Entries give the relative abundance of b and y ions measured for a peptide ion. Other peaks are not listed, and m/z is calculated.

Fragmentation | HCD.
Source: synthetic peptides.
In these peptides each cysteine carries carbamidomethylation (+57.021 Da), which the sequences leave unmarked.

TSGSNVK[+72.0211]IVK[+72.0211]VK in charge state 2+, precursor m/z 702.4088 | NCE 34
147.1128 53 y1
189.0870 33 b2
246.1812 21 y2
446.2973 47 y3
545.3657 52 y4
658.4498 44 y5
858.5659 100 y6
859.4520 18 b8
957.6343 24 y7
1215.7307 21 y10

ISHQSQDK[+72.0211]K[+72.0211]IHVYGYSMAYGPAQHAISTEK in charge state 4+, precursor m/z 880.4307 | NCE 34
147.1128 39 y1
201.1234 8 b2
276.1554 22 y2
338.1823 51 b3
377.2031 12 y3
393.2112 9 y7 2+
464.2351 49 y4
466.2408 34 b4
541.2855 75 y10 2+
553.2729 11 b5
569.7962 70 y11 2+
570.2933 49 b13 3+
577.3192 25 y5
648.3563 56 y6
651.3279 38 y12 2+
686.8464 13 y13 2+
723.8704 65 b11 2+
737.3494 10 y20 3+
773.4046 26 b12 2+
785.4152 76 y7
796.3584 29 b7
883.4470 38 b14 2+
913.4738 21 y8
964.9787 29 b15 2+
984.5109 23 y9
996.4745 22 b8
1008.4947 51 b16 2+
1019.1625 17 b26 3+
1074.0149 21 b17 2+
1081.5636 85 y10
1105.5204 14 y20 2+
1109.5334 39 b18 2+
1138.5851 100 y11
1196.5906 32 b9
1219.5759 19 b20 2+
1301.6484 38 y12
1303.6208 15 b22 2+
1309.6747 31 b10
1372.6855 24 y13

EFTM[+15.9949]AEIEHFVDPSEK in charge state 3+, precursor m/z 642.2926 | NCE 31
147.1128 16 y1
276.1554 8 y2
277.1183 4 b2
288.1372 1 y5 2+
363.1874 6 y3
378.1660 2 b3
460.2402 100 y4
479.7351 9 y8 2+
575.2672 8 y5
596.2385 1 b5
600.7984 6 y10 2+
626.2712 5 b10 2+
665.3197 5 y11 2+
674.3356 12 y6
700.8383 15 y12 2+
725.2811 1 b6
774.3560 9 y13 2+
821.4039 10 y7
824.8798 9 y14 2+
898.4140 1 y15 2+
958.4629 4 y8
1087.5055 4 y9
1200.5895 1 y10
1329.6321 1 y11

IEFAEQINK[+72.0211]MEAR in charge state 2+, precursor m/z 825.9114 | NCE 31
175.1190 19 y1
243.1339 100 b2
246.1561 29 y2
375.1987 14 y3
390.2024 29 b3
410.7027 1 y6 2+
461.2395 8 b4
467.2448 1 y7 2+
506.2391 23 y4
531.2740 2 y8 2+
590.2820 8 b5
595.7953 1 y9 2+
704.8481 2 y11 2+
706.3552 13 y5
718.3406 7 b6
820.3982 66 y6
933.4822 38 y7
945.4677 1 b8
1061.5408 38 y8
1145.5837 1 b9
1190.5834 32 y9
1261.6205 26 y10
1276.6241 1 b10
1405.6667 1 b11
1408.6890 14 y11
1537.7316 2 y12

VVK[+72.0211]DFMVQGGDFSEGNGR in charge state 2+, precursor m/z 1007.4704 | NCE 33
175.1190 19 y1
199.1441 6 b2
232.1404 9 y2
346.1833 4 y3
399.2602 15 b3
403.2048 28 y4
514.2871 15 b4
532.2474 10 y5
619.2794 16 y6
661.3555 35 b5
766.3478 43 y7
792.3961 13 b6
881.3748 9 y8
891.4645 3 b7
938.3962 14 y9
995.4177 100 y10
1123.4763 77 y11
1222.5447 76 y12
1353.5852 41 y13
1500.6536 27 y14
1615.6805 33 y15
1815.7966 4 y16

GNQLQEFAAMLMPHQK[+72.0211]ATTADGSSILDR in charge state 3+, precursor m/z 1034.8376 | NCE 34
172.0717 36 b2
175.1190 80 y1
290.1459 16 y2
300.1302 94 b3
403.2299 11 y3
413.2143 21 b4
541.2729 7 b5
603.3461 7 y5
747.3995 100 y7
836.4185 49 y15 2+
862.4265 21 y8
884.9448 90 y16 2+
933.4636 22 y9
950.4651 22 y17 2+
1007.0071 8 y18 2+
1035.0007 15 b18 2+
1072.5273 32 y19 2+
1108.0459 20 y20 2+
1135.5590 44 y11
1143.5645 24 y21 2+
1206.5961 76 y12
1217.0986 17 y22 2+
1250.5834 17 b23 2+
1281.6200 11 y23 2+
1334.6232 9 b12
1345.6493 13 y24 2+
1406.7122 45 y13
1534.7708 36 y14
1671.8297 13 y15
1768.8824 93 y16
1899.9229 17 y17

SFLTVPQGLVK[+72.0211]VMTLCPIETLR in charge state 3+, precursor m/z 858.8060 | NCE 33
175.1190 90 y1
235.1077 36 b2
288.2030 10 y2
348.1918 12 b3
389.2507 9 y3
449.2395 15 b4
666.8544 10 y11 2+
671.3925 20 b12 2+
728.4301 37 y6
1472.8181 100 b13

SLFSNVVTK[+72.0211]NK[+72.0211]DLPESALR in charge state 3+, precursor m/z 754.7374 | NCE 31
175.1190 7 y1
201.1234 23 b2
288.2030 1 y2
336.6874 15 y6 2+
348.1918 5 b3
393.2294 5 y7 2+
446.2722 14 y4
575.3148 10 y5
581.8088 1 b10 2+
648.3351 13 b6
672.3675 100 y6
707.8804 4 y11 2+
747.4036 1 b7
785.4516 9 y7
807.9385 2 y13 2+
844.4487 2 b14 2+
848.4512 2 b8
857.4727 1 y14 2+
900.4785 14 y8
914.4942 2 y15 2+
1044.5466 1 b18 2+
1100.5946 3 y9
1214.6376 15 y10
1515.8013 4 y12
1816.9327 1 b15

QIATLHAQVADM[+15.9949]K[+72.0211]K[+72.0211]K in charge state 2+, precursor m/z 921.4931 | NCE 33
147.1128 18 y1
242.1499 37 b2
313.1870 47 b3
347.2289 100 y2
414.2347 30 b4
547.3450 37 y3
658.3373 22 y10 2+
664.3777 38 b6
694.3804 43 y4
714.8794 13 y11 2+
735.4148 36 b7
765.4033 9 y12 2+
800.9218 23 y13 2+
809.4073 13 y5
863.4734 15 b8
880.4445 32 y6
962.5418 15 b9
979.5129 29 y7
1033.5789 16 b10
1107.5714 26 y8
1148.6058 18 b11
1178.6085 75 y9
1295.6412 14 b12
1315.6675 66 y10
1428.7516 9 y11
1529.7992 17 y12
1600.8363 18 y13